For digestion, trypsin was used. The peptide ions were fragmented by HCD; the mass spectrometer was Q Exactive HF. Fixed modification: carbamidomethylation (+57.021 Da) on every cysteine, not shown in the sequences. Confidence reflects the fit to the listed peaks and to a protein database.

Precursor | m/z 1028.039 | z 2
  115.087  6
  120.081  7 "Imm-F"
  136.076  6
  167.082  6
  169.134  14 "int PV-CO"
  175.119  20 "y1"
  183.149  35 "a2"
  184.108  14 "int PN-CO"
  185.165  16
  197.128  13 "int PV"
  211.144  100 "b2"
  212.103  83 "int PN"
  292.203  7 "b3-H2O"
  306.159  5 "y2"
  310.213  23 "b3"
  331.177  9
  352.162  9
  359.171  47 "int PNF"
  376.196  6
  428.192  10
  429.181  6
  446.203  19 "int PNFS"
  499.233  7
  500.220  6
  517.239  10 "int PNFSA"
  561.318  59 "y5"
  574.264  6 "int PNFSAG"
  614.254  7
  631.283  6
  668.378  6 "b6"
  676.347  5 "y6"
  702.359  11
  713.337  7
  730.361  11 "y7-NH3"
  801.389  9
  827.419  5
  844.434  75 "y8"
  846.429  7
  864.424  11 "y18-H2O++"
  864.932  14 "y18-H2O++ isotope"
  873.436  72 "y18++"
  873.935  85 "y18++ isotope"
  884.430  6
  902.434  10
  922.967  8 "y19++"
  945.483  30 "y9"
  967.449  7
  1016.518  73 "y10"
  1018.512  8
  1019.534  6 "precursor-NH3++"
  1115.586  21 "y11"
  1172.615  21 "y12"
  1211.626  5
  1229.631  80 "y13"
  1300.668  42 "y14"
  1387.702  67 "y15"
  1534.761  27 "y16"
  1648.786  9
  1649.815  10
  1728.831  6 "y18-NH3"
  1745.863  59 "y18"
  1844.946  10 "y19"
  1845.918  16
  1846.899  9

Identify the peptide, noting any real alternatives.
1. LPVPNFSAGGVATPADAALMR (0.99)

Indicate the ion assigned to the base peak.
mz=211.144; ion=b2; description=the first 2 residues (LP), charge 1+

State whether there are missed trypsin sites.
No, none.